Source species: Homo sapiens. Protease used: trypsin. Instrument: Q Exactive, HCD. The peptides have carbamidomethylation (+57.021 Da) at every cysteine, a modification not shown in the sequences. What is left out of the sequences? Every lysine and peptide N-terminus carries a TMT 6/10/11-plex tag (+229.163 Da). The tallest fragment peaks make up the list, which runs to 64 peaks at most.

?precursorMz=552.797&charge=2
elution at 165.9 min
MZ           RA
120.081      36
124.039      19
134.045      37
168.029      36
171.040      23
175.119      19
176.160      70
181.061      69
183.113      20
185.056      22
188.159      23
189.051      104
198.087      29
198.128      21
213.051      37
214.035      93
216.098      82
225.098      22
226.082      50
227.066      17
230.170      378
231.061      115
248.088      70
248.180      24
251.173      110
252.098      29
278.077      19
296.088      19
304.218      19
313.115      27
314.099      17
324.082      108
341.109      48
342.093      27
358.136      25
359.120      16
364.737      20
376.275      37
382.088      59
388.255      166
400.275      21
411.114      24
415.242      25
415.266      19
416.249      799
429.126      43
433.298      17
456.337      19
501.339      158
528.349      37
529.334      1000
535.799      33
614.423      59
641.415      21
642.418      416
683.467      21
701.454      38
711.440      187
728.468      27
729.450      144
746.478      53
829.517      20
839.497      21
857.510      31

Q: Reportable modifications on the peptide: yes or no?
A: Nope.

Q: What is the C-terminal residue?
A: The residue is aspartate (D).

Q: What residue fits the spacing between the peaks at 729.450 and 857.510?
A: Gap 128.060: glutamine (Q), residue mass 128.059.

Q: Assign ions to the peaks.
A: 134.045 y1 | 198.087 int(SQ-18) | 216.098 int(SQ) | 230.170 cleaved tag | 231.061 y2-17 | 248.088 y2 | 358.136 y3-18 | 359.120 y3-17 | 388.255 a1 | 416.249 b1 | 501.339 a2 | 529.334 b2 | 614.423 a3 | 642.418 b3 | 701.454 a4 | 711.440 b4-18 | 729.450 b4 | 829.517 a5 | 839.497 b5-18 | 857.510 b5

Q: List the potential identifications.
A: WILSQND
How sure: 99%

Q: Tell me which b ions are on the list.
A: b1, b2, b3, b4 and b5.

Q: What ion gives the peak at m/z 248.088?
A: m/z: 248.088 | Ion: y2 | Description: the last 2 residues (ND), charge 1+

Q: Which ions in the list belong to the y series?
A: y1 and y2.

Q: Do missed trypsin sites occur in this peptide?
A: Missed cleavages: none.